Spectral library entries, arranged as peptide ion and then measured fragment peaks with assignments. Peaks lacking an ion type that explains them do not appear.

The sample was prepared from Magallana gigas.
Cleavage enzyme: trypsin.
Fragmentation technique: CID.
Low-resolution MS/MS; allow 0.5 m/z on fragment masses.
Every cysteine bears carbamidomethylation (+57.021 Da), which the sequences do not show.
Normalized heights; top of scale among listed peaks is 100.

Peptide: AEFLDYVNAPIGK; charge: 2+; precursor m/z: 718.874
348.1, 24% [b(3)]
414.3, 89% [y(4)]
485.3, 32% [y(5)]
576.3, 42% [b(5)]
599.3, 72% [y(6)]
618.9, 70% [y(11) 2+]
698.5, 78% [y(7)]
709.6, 100% [precursor-H2O 2+]
739.4, 28% [b(6)]
820.4, 19% [b(7)-H2O]
838.4, 54% [b(7)]
844.4, 22% [y(8)-NH3]
861.5, 69% [y(8)]
952.4, 30% [b(8)]
976.5, 94% [y(9)]
1006.4, 21% [b(9)-NH3]
1023.4, 87% [b(9)]
1089.5, 38% [y(10)]
1233.6, 25% [b(11)]
Posterior probability: 99%

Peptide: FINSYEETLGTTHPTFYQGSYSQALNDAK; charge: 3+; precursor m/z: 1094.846
846.6, 27% [y(8) or b(15) 2+]
895.7, 46% [y(16) 2+]
964.1, 21% [y(17) 2+]
1008.3, 20% [y(27) 3+]
1009.5, 20% [y(9)]
1014.8, 18% [y(18) 2+]
1065.2, 87% [y(19) 2+]
1079.5, 36% [b(9)-H2O or y(10)-NH3]
1141.3, 18% [y(21)-H2O 2+]
1150.4, 59% [y(21) 2+]
1153.6, 32% [y(11)]
1200.9, 41% [y(22) 2+]
1265.3, 44% [y(23) 2+]
1329.9, 100% [y(24) 2+]
1411.5, 48% [y(25) 2+]
1444.7, 22% [y(13)]
1455.0, 25% [y(26) 2+]
1512.0, 74% [y(27) 2+]
1789.8, 17% [y(16)]
1791.0, 17% [y(16) isotope]
Posterior probability: 99%